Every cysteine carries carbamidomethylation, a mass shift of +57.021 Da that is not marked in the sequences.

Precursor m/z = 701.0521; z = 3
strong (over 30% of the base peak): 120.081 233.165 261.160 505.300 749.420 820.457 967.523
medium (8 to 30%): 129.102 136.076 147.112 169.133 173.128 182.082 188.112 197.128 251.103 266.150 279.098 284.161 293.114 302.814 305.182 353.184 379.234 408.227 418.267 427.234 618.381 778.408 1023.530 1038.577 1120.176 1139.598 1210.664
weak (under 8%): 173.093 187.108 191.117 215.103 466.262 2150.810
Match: IFFSPVSIATAFAMLSLGTK, 0.99
PTMs: none
Formula: C100H157N21O26S
Theoretical neutral mass: 2100.1329 Da
Precursor mass error: +0.7 ppm
Backbone bonds with an ion: 14 of 19
Protein match: Alpha-1-antitrypsin (SERPINA1, P01009)
Organism: Homo sapiens
Neutral mass: 2100.134 Da
Stretches of unproven order: I1-F2, S4-S7, G18-T19
Fragment ions: 120.08 [imm. F] | 129.10 [y1-18] | 147.11 [y1] | 169.13 [internal PV-28] | 173.09 [internal AT] | 187.11 [internal VS] | 197.13 [internal PV] | 233.17 [a2] | 261.16 [b2] | 266.15 [internal SPV-18] | 284.16 [internal SPV] | 305.18 [y3] | 408.23 [b3] | 418.27 [y4] | 505.30 [y5] | 618.38 [y6] | 749.42 [y7] | 778.41 [b7] | 820.46 [y8] | 967.52 [y9] | 1038.58 [y10] | 1139.60 [y11] | 1210.66 [y12]

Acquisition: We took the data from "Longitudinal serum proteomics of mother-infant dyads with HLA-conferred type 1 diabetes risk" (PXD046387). The biological source of the sample is Homo sapiens. Experimental condition: material: serum; clinical group: HLA-conferred type 1 diabetes risk; time: time of delivery. Proteolysis: trypsin. Acquisition details: instrument Q Exactive HF, fragmentation HCD.